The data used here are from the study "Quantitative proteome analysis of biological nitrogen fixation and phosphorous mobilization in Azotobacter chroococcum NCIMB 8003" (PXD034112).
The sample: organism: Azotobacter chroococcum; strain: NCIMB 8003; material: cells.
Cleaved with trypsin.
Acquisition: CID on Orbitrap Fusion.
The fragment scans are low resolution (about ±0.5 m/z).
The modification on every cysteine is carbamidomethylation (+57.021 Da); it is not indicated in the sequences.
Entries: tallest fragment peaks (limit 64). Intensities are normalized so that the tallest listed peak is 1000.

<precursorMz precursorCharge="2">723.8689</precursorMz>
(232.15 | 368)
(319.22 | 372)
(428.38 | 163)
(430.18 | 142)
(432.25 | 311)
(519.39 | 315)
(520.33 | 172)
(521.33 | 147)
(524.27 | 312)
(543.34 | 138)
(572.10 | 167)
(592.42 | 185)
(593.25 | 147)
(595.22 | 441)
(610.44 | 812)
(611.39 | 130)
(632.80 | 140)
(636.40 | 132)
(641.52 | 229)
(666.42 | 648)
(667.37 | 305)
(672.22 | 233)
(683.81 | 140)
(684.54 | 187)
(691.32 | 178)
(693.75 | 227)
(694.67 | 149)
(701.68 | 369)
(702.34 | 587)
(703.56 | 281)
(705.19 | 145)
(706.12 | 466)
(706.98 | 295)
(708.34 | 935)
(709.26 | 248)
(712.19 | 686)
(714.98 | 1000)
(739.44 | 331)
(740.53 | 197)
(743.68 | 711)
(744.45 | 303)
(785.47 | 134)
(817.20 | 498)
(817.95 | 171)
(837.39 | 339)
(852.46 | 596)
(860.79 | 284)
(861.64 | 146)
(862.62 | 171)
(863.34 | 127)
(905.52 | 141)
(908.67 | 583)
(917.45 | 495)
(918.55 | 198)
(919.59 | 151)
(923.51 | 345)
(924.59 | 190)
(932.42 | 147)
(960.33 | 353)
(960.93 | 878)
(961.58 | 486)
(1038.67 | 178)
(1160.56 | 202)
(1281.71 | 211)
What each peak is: y4 524.27; y5 595.22; y6 708.34; y7 837.39; y10 1160.56; b7 610.44; b8 739.44; b9 852.46; b10 923.51; b11 1038.67; b13 1281.71; y6-NH3 691.32; y8-H2O 932.42; b7-H2O 592.42; b10-H2O 905.52; precursor-H2O²⁺ 714.98; b7 iso1 611.39; y6 iso1 709.26; b8 iso1 740.53; b10 iso1 924.59
Possible peptides:
1. AGSAPLLELADDQF | 99%
Monoisotopic mass: 1445.7038 Da; Bonds covered: 7 of 13